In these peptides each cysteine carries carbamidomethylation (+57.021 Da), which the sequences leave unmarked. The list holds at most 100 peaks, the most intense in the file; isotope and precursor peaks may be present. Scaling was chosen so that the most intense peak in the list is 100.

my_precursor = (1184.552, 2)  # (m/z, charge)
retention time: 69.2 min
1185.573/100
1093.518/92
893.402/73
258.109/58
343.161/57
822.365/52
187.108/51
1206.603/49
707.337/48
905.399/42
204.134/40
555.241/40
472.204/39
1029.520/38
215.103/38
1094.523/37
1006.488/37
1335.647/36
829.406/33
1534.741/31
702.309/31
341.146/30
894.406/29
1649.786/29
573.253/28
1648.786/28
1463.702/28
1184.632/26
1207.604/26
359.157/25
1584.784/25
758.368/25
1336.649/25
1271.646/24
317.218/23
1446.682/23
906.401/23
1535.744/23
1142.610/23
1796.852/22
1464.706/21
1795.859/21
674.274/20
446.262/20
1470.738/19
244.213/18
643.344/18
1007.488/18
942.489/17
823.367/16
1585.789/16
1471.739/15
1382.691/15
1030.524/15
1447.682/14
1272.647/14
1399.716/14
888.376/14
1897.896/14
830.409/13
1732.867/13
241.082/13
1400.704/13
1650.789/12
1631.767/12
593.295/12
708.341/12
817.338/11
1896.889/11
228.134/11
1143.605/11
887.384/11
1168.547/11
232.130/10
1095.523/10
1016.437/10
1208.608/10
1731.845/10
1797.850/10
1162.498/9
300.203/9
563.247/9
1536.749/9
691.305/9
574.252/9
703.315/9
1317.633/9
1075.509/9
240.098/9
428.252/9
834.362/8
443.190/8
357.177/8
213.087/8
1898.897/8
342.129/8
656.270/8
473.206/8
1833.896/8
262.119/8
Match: DVQETFNAQELSLADNM(ox)ELGK
Assignment confidence: 0.99
Mods: oxidation on M17; Molecular formula: C99H158N26O39S; Intensity explained: 86%; Bond coverage: 18 of 20; Taxon: Entamoeba histolytica; Measured neutral mass: 2367.089 Da; Residues whose order the peaks leave open: D1-V2, G20-K21
Assigned peaks: 204.134 y2+; 317.218 y3+; 446.262 y4+; 593.295 y5+; 707.337 y6+; 822.365 y7+; 893.402 y8+; 1006.488 y9+; 1093.518 y10+; 1206.603 y11+; 1335.647 y12+; 1463.702 y13+; 1534.741 y14+; 1648.786 y15+; 1795.859 y16+; 1896.889 y17+; 215.103 b2+; 343.161 b3+; 472.204 b4+; 573.253 b5+; 834.362 b7+; 905.399 b8+; 1162.498 b10+; 428.252 y4-H2O+; 643.344 y6-CH4SO+; 758.368 y7-CH4SO+; 829.406 y8-CH4SO+; 942.489 y9-CH4SO+; 1029.520 y10-CH4SO+; 1075.509 y10-H2O+; 1142.610 y11-CH4SO+; 1271.646 y12-CH4SO+; 1317.633 y12-H2O+; 1446.682 y13-NH3+; 1470.738 y14-CH4SO+; 1584.784 y15-CH4SO+; 1631.767 y15-NH3+; 1731.845 y16-CH4SO+; 555.241 b5-H2O+; 702.309 b6-H2O+; 817.338 b7-NH3+; 887.384 b8-H2O+; 888.376 b8-NH3+; 1016.437 b9-NH3+; 187.108 a2+; 228.134 internal VQ; 240.098 internal QE-H2O; 258.109 internal QE; 262.119 internal FN; 341.146 internal QET-H2O; 357.177 internal VQE; 359.157 internal QET; 443.190 internal NAQE; 473.206 b4+ isotope; 574.252 b5+ isotope; 703.315 b6-H2O+ isotope; 708.341 y6+ isotope; 823.367 y7+ isotope; 830.409 y8-CH4SO+ isotope; 894.406 y8+ isotope; 906.401 b8+ isotope; 1007.488 y9+ isotope; 1030.524 y10-CH4SO+ isotope; 1094.523 y10+ isotope; 1095.523 y10+ 2nd isotope; 1143.605 y11-CH4SO+ isotope; 1207.604 y11+ isotope; 1208.608 y11+ 2nd isotope; 1272.647 y12-CH4SO+ isotope; 1336.649 y12+ isotope; 1447.682 y13-NH3+ isotope; 1464.706 y13+ isotope; 1471.739 y14-CH4SO+ isotope; 1535.744 y14+ isotope; 1536.749 y14+ 2nd isotope; 1585.789 y15-CH4SO+ isotope; 1649.786 y15+ isotope; 1650.789 y15+ 2nd isotope; 1796.852 y16+ isotope; 1797.850 y16+ 2nd isotope; 1897.896 y17+ isotope; 1898.897 y17+ 2nd isotope

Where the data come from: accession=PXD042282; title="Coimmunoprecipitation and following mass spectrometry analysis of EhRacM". The sample is from Entamoeba histolytica HM-1:IMSS. Sample details: strain: HM-1:IMSS; material: trophozoites; genotype: empty vector (pEhEx-HA mock); treatment: DSP crosslinking; medium: BIS medium; extract: anti-HA co-immunoprecipitation eluate. Digestion protease: trypsin. Instrument of acquisition: Orbitrap Fusion Lumos.